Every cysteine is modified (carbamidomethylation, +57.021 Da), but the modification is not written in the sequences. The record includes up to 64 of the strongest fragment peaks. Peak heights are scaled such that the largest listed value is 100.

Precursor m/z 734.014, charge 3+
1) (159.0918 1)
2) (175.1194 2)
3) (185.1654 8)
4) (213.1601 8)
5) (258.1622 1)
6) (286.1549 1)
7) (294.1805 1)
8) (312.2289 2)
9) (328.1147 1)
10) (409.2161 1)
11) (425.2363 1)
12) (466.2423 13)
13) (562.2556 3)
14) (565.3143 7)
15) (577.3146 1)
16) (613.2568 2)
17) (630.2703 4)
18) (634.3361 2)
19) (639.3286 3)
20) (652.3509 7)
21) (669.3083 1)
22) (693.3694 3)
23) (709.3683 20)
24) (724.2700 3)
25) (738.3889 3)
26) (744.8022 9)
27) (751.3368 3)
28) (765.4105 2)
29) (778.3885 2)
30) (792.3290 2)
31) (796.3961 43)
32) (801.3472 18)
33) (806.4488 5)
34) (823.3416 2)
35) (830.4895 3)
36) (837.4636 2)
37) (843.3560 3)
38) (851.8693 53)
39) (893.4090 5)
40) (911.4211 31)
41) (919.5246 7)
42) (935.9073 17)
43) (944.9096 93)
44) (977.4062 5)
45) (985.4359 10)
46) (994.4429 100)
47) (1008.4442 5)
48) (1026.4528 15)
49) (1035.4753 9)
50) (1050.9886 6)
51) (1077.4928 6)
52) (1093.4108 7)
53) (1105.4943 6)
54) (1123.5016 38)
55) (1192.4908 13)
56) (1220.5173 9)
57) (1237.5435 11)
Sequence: VIVWTLNDNPDDSGSVGYAR with a sodium ion in place of a proton (+21.982 Da) (unlocalised)
Estimated probability: 90%
Other candidates: none
Protein's organism: Toxoplasma gondii
Measured neutral mass: 2199.020 Da
Identified fragments:
1) (159.0918 1) W immonium
2) (175.1194 2) y1
3) (185.1654 8) a2
4) (213.1601 8) b2
5) (258.1622 1) VW-CO internal
6) (286.1549 1) VW internal
7) (294.1805 1) n/a
8) (312.2289 2) b3
9) (328.1147 1) PDD internal
10) (409.2161 1) y3
11) (425.2363 1) n/a
12) (466.2423 13) y4
13) (562.2556 3) y11²⁺
14) (565.3143 7) y5
15) (577.3146 1) n/a
16) (613.2568 2) n/a
17) (630.2703 4) n/a
18) (634.3361 2) y6-H2O
19) (639.3286 3) n/a
20) (652.3509 7) n/a
21) (669.3083 1) n/a
22) (693.3694 3) n/a
23) (709.3683 20) y7
24) (724.2700 3) n/a
25) (738.3889 3) n/a
26) (744.8022 9) y14²⁺
27) (751.3368 3) n/a
28) (765.4105 2) n/a
29) (778.3885 2) y8-H2O
30) (792.3290 2) n/a
31) (796.3961 43) y8
32) (801.3472 18) y15²⁺
33) (806.4488 5) n/a
34) (823.3416 2) n/a
35) (830.4895 3) n/a
36) (837.4636 2) n/a
37) (843.3560 3) y16-NH3²⁺
38) (851.8693 53) y16²⁺
39) (893.4090 5) y9-H2O
40) (911.4211 31) y9
41) (919.5246 7) n/a
42) (935.9073 17) y17-H2O²⁺
43) (944.9096 93) y17²⁺
44) (977.4062 5) n/a
45) (985.4359 10) y18-H2O²⁺
46) (994.4429 100) y18²⁺
47) (1008.4442 5) y10-H2O
48) (1026.4528 15) y10
49) (1035.4753 9) n/a
50) (1050.9886 6) y19²⁺
51) (1077.4928 6) n/a
52) (1093.4108 7) n/a
53) (1105.4943 6) y11-H2O
54) (1123.5016 38) y11
55) (1192.4908 13) n/a
56) (1220.5173 9) y12-NH3
57) (1237.5435 11) y12

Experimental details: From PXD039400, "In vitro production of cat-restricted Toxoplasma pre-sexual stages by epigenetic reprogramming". Species in the dataset: Homo sapiens and Toxoplasma gondii RH. Sample details: strain: RH AP2XII-1 mAID / AP2XI-2 mAID; material: infected human foreskin fibroblast cells; genotype: AP2XII-1 and AP2XI-2 conditional double knockdown (auxin-inducible degron); treatment: indole-3-acetic acid (AP2 depletion); time: 48 h; medium: DMEM with 10% fetal bovine serum. The digest was prepared with trypsin. The experiment used Q Exactive HF as its mass spectrometer.